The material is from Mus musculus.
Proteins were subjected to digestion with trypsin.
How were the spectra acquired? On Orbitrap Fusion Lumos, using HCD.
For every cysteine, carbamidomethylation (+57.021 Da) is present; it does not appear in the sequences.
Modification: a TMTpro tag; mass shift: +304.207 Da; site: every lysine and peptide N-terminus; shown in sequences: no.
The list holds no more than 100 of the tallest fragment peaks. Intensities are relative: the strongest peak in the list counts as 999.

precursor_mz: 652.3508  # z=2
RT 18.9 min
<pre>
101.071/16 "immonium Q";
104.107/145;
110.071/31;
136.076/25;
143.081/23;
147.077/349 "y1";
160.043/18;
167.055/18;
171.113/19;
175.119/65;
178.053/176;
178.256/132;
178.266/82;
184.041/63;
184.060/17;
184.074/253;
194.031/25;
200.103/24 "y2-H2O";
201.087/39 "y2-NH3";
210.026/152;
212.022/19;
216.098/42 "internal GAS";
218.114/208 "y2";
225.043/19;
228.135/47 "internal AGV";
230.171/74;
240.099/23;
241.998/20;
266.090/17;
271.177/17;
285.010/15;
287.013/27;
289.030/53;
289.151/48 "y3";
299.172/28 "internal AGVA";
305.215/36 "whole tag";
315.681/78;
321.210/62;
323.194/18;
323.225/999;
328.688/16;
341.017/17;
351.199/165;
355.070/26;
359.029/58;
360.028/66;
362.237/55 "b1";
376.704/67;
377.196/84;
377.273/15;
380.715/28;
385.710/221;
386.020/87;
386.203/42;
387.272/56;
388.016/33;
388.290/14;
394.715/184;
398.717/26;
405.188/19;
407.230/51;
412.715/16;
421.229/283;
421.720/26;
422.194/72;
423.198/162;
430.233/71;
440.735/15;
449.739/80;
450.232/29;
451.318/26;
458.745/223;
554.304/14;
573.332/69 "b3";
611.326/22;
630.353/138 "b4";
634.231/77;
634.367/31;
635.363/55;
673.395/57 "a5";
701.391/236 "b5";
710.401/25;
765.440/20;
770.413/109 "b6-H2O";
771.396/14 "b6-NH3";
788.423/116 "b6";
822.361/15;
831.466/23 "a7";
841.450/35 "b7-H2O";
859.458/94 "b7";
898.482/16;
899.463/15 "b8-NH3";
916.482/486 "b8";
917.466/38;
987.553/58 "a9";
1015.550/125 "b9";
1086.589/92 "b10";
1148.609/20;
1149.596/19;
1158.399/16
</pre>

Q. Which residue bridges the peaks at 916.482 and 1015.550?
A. The observed gap, 99.068, agrees with the residue mass of valine (V), 99.068.

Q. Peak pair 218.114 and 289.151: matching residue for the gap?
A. For a gap of 71.037, the match is alanine (A), with residue mass 71.037.

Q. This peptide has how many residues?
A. Residue count: 12.

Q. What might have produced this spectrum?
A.
1. GPNGASAGVAAQ (99%)

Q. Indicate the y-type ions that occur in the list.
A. y1, y2 and y3.

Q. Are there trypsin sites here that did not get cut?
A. There are none.

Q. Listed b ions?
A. b1, b3, b4, b5, b6, b7, b8, b9 and b10.

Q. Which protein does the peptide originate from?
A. Pyruvate dehydrogenase E1 component subunit beta, mitochondrial (Pdhb, Q9D051), residues 146 to 157.